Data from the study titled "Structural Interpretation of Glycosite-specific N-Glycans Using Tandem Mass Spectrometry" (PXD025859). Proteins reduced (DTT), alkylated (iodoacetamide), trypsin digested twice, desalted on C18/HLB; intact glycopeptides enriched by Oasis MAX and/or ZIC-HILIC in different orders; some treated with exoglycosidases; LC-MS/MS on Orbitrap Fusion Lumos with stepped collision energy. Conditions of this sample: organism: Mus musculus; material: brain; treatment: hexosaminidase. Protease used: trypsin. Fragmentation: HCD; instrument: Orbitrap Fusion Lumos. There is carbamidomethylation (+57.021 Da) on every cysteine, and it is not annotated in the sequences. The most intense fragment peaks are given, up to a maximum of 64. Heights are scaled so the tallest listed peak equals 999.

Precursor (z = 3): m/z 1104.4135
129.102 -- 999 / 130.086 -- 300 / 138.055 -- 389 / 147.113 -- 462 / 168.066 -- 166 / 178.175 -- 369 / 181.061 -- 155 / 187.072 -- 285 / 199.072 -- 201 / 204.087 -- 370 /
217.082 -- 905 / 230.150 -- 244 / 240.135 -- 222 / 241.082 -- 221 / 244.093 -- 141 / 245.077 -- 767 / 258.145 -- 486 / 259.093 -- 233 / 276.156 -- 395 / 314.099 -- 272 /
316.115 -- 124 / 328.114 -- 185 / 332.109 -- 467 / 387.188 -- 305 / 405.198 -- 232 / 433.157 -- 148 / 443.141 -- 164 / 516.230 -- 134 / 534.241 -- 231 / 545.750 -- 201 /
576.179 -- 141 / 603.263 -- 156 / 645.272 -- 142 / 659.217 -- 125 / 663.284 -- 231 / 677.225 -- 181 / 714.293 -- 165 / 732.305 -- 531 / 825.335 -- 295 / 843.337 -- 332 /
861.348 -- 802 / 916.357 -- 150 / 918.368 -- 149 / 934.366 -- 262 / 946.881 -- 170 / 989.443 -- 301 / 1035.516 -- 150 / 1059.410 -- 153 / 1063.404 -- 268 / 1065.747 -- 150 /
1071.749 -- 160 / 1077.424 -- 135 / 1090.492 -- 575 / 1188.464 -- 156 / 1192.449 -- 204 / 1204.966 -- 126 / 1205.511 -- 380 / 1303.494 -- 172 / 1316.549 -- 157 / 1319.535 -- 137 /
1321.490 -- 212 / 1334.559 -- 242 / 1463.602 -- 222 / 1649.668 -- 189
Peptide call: DESEDTKEEEEGGEGEEEDTKES[+79.9663]EEEEK
Certainty: 98%
Chemical formula: C125H192N31O72P
Intensity explained: 81%
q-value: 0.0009
Protein's organism: Mus musculus
Measured neutral mass: 3310.219 Da
Residues whose order the peaks leave open: D1-E2, E4-D5, K7-E8, G12-E18, T20-S23
Annotated peaks:
129.102,y1-H2O
130.086,y1-NH3
147.113,y1
187.072,internal EG
217.082,a2
230.150,internal TK
241.082,internal EE-H2O
244.093,internal EGG
245.077,b2
258.145,y2-H2O
259.093,internal EE
276.156,y2
314.099,b3-H2O
316.115,internal EEG
332.109,b3
387.188,y3-H2O
405.198,y3
433.157,internal SEDT
443.141,b4-H2O
516.230,y4-H2O
534.241,y4
545.750,y9-H3PO4^2
576.179,b5
603.263,y10-H3PO4^2
645.272,y5-H2O
659.217,b6-H2O
663.284,y5
677.225,b6
732.305,y6-H3PO4
825.335,y14-H3PO4^2
861.348,y7-H3PO4
916.357,b8-H2O
918.368,y16-H3PO4^2
934.366,b8
946.881,y17-H3PO4^2
989.443,y8-H3PO4
1063.404,b9
1071.749,precursor-H3PO4^3
1090.492,y9-H3PO4
1188.464,y9
1192.449,b10
1204.966,y21-H3PO4^2
1205.511,y10-H3PO4
1303.494,y10
1319.535,y23-H3PO4^2
1321.490,b11
1334.559,y11-H3PO4
1463.602,y12-H3PO4
1649.668,y14-H3PO4